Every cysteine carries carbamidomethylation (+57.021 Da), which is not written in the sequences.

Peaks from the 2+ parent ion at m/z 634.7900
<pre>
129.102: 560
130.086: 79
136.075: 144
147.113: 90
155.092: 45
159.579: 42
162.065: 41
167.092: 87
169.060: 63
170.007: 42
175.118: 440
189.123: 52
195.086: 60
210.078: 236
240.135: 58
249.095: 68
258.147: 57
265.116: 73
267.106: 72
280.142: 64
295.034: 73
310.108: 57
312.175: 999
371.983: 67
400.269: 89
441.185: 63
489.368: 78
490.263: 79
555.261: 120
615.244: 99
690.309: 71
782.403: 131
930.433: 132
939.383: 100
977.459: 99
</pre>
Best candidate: EYGHQVQDHR (confidence 0.98)
Modified residues: none
Chemical formula: C53H77N19O18
Calculated monoisotopic mass: 1267.5694 Da
Explained intensity: 49%
Bond coverage: 5 of 9
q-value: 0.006
Precursor neutral mass: 1267.565 Da
Peak annotations: 136.075 [Imm-Y]; 167.092 [internal GH-CO]; 175.118 [y1]; 195.086 [internal GH]; 265.116 [a2]; 312.175 [y2]; 555.261 [y4]; 615.244 [b5]; 782.403 [y6]; 939.383 [b8-H2O]

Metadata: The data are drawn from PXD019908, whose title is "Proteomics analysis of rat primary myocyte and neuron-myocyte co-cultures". Sample origin: Rattus norvegicus. The digest was prepared with trypsin. Data were collected on Q Exactive.